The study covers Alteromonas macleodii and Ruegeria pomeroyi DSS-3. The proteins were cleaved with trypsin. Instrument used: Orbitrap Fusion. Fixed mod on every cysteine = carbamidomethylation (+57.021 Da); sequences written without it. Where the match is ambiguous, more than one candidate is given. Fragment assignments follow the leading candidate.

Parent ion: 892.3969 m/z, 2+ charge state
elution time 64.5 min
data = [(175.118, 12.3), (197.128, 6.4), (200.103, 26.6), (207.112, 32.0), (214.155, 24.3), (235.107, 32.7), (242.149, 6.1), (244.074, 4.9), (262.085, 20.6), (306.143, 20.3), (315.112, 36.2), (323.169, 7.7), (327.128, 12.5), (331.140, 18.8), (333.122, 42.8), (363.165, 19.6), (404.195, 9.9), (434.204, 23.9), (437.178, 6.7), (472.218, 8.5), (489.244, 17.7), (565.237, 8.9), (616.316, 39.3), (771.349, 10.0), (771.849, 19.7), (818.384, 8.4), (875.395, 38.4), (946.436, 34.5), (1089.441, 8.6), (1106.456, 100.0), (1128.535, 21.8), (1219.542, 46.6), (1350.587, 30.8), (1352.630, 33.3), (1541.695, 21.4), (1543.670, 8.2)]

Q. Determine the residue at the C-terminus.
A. That is arginine (R).

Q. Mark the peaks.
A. y1 +R 175.118 | y6 616.316 | y8 +SD 818.384 | y9 +G 875.395 | y10 +A 946.436 | y11 +C 1106.456 | y12 +I 1219.542 | y13 +M 1350.587 | b2 +AY 235.107 | b3 +A 306.143 | b4 +Q 434.204 | b5 +M 565.237 | y11-NH3 1089.441 | a2 207.112 | internal AQ 200.103 | internal AQM 331.140 | internal YAQ 363.165

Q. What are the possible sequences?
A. AYAQMICAGSDGQNAAR (confidence 0.99)